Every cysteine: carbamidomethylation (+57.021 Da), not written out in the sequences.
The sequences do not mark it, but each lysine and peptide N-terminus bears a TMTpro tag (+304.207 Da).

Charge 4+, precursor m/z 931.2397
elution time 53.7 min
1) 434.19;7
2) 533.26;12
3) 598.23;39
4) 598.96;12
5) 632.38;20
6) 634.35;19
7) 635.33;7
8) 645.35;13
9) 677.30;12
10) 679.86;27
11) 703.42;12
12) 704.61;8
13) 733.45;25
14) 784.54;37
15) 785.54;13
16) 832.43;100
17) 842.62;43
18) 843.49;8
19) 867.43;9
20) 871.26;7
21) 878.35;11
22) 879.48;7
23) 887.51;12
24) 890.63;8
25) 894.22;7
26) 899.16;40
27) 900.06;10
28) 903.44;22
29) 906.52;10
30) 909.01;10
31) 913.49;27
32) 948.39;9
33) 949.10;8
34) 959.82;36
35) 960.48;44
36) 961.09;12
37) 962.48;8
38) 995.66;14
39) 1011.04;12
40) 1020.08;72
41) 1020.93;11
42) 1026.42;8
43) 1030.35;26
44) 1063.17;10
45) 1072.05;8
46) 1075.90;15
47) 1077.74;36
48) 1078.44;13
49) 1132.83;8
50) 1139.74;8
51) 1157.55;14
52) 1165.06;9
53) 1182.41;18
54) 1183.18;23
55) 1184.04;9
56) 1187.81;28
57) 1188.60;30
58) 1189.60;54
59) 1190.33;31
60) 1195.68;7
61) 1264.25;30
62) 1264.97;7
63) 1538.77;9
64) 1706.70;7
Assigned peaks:
- 634.35: y6
- 878.35: y8
- 784.54: y11^2
- 1020.08: y15^2
- 1077.74: y16^2
- 1182.41: y18^2
- 1264.25: y19^2
- 962.48: y23^3
- 1195.68: b6
- 598.23: b6^2
- 679.86: b7^2
- 1078.44: b14^2
- 906.52: b16^3
- 949.10: b17^3
- 1030.35: b19^3
- 1011.04: y15-H2O^2
- 995.66: a4
- 635.33: y6+i
- 879.48: y8+i
Peptide: KTGQGDYPLN[+0.9840]NELDKEQEDVASTTR
Posterior probability: 90%
Next best: none found
Modifications: deamidation on N10; Error: +0.9 ppm; Organism: Homo sapiens; Measured neutral mass: 3720.930 Da

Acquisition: The sample derives from Homo sapiens. Sample details: material: retina (macular punch inferior to fovea); mixed in multiplex: post-mortem interval 12 h and 18 h, 7 donors; fraction: high pH fraction 22% acetonitrile. The peptides result from digestion with trypsin. Which instrument and fragmentation? Orbitrap Eclipse and CID. Fragment masses are of low resolution, good to about 0.5 m/z.